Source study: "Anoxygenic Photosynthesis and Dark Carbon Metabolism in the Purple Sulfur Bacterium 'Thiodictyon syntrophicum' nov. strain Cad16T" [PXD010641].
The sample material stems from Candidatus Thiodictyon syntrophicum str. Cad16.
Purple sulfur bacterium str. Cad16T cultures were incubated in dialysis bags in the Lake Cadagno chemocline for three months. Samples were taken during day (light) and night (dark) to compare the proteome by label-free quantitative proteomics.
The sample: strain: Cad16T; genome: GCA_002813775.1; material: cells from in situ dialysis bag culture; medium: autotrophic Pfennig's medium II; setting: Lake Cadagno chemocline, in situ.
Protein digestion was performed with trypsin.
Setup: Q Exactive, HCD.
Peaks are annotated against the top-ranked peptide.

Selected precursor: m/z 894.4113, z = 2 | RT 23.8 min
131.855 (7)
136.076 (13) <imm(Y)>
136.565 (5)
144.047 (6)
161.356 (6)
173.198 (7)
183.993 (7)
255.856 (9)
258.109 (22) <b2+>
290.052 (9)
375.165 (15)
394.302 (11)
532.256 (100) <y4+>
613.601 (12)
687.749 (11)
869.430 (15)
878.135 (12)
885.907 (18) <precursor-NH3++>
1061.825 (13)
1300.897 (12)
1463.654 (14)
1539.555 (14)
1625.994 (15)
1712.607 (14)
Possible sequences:
  EQYLTNNQHQPMER (confidence 60%)